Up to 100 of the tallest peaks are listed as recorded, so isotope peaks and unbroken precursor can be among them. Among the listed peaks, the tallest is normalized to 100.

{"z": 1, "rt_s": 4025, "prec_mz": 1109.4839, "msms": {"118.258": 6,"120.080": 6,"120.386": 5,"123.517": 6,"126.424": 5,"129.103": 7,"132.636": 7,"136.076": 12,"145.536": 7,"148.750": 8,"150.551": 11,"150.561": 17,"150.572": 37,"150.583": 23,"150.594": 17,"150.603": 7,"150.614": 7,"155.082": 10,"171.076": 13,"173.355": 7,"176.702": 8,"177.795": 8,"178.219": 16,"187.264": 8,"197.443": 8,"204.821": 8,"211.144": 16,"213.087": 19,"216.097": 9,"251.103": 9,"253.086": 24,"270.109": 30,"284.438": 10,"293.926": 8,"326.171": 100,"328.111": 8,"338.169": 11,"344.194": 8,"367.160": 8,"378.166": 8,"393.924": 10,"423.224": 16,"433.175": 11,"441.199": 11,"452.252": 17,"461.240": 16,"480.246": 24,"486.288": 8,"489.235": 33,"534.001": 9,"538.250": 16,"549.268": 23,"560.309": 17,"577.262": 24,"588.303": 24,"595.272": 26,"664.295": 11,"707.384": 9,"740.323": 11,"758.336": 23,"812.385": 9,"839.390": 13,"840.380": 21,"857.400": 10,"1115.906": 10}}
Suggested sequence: GPDPLDYVSM[+15.9949]
Assignment confidence: 99%
PTMs: oxidation on M10
Formula: C48H72N10O18S
Monoisotopic mass: 1108.4747 Da
Explained intensity: 49%
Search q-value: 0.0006
Protein's organism: Homo sapiens
Peak identities:
DPL internal 326.171
PLDY internal 489.235
b3 270.109
b6 595.272
PLDYV internal 588.303
b6-H2O 577.262
y2 253.086
b5 480.246
b7 758.336
y7 840.380
a5 452.252
PDPL internal 423.224
PDPLD internal 538.250
b8-H2O 839.390
immonium Y 136.076
DPLD internal 441.199
b7-H2O 740.323
b8 857.400
b2 155.082
b4 367.160
DYV internal 378.166

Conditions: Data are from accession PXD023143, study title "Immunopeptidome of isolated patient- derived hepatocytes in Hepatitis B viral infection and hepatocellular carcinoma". Material from Homo sapiens was analysed. The sample: extract: HLA-I bound peptides (immunoprecipitation). The peptides were analyzed without enzymatic digestion. Tandem mass spectra were obtained on Orbitrap Fusion Lumos by means of HCD fragmentation.